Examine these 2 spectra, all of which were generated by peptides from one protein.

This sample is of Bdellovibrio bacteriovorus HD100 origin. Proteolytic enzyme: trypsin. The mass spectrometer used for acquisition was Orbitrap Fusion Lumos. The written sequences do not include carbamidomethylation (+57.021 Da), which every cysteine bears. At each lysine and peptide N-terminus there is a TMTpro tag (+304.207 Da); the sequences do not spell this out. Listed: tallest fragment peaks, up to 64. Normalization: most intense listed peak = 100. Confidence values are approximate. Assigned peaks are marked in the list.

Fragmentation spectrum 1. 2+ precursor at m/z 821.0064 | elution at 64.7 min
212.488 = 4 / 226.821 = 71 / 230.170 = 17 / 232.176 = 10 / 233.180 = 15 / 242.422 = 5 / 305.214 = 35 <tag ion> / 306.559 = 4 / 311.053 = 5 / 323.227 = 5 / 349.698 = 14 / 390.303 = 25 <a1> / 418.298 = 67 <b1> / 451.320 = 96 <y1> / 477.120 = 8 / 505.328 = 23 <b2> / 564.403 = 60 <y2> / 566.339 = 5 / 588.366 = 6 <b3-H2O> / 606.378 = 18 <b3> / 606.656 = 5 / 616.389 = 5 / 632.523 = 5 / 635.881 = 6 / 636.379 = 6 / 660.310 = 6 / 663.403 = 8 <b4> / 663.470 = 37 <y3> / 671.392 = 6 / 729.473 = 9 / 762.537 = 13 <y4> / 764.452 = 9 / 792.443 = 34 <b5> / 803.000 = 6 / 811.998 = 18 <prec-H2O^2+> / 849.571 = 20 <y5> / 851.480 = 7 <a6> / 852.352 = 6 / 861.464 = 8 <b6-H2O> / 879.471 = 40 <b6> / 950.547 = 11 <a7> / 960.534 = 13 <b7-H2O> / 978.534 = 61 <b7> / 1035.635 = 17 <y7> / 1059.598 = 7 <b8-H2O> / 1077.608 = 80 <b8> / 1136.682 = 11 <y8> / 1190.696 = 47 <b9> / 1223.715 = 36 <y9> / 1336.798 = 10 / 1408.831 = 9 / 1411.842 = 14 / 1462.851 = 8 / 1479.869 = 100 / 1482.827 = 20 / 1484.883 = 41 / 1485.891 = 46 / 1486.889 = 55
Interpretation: LSTGESVVIK - almost certain

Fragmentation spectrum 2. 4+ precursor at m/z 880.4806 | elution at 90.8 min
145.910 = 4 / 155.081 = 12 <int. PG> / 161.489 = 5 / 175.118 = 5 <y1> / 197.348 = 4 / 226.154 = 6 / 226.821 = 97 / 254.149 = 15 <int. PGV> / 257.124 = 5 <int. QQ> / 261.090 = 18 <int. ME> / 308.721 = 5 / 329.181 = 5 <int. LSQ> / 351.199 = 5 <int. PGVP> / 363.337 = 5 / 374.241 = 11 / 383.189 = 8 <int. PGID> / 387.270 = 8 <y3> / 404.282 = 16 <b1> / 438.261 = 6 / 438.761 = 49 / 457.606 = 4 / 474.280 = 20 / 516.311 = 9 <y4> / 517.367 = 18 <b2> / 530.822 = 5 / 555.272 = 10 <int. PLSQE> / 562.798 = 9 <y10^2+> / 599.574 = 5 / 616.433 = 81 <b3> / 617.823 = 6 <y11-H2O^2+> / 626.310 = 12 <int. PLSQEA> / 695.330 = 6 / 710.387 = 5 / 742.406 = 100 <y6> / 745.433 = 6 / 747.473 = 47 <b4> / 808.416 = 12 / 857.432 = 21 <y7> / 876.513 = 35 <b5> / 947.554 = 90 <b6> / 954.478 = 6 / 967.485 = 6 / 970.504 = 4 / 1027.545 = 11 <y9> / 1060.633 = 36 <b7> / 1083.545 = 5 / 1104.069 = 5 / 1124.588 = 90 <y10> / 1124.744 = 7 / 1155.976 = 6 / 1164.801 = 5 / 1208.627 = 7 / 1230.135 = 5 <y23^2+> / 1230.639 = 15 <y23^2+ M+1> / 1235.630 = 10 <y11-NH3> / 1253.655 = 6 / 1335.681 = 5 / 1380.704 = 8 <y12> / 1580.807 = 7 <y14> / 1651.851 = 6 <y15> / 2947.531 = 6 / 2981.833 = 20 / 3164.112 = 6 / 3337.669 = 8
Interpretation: VLVMEALPGVPLSQEASLQQPGIDPEEVIR - almost certain

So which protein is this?
Gene product involved in ubiquinone production (aarF, Q6MQN8).

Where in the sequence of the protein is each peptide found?
LSTGESVVIK (101-110), VLVMEALPGVPLSQEASLQQPGIDPEEVIR (197-226).

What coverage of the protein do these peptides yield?
8%, that is 40 of 510 residues.